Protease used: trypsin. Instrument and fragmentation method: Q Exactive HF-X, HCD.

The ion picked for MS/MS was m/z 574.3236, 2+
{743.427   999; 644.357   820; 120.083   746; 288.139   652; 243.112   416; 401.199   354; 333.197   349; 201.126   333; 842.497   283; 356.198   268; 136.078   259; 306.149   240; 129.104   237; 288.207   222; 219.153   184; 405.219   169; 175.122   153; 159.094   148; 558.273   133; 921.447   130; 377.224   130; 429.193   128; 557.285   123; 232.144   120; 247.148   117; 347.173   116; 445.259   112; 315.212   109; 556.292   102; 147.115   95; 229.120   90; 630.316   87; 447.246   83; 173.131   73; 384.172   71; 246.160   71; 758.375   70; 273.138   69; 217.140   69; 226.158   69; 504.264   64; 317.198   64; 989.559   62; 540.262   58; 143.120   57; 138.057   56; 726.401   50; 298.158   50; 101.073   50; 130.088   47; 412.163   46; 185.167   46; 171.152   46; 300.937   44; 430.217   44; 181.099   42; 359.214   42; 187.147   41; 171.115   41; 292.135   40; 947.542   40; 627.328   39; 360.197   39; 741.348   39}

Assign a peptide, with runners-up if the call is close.
GTFVVAQQAAR, confident

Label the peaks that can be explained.
101.073 imm(Q), 120.083 imm(F), 143.120 internal VA-CO, 171.115 internal VA, 175.122 y1, 219.153 internal FV-CO, 246.160 y2, 247.148 internal FV, 288.139 b3-H2O, 306.149 b3, 317.198 y3, 377.224 a4, 405.219 b4, 445.259 y4, 556.292 y5-NH3, 627.328 y6-NH3, 644.357 y6, 726.401 y7-NH3, 743.427 y7, 842.497 y8, 989.559 y9

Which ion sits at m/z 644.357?
m/z 644.357 is due to y6, that is, the last 6 residues (AQQAAR), charge 1+.

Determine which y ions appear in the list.
y1, y2, y3, y4, y6, y7, y8 and y9.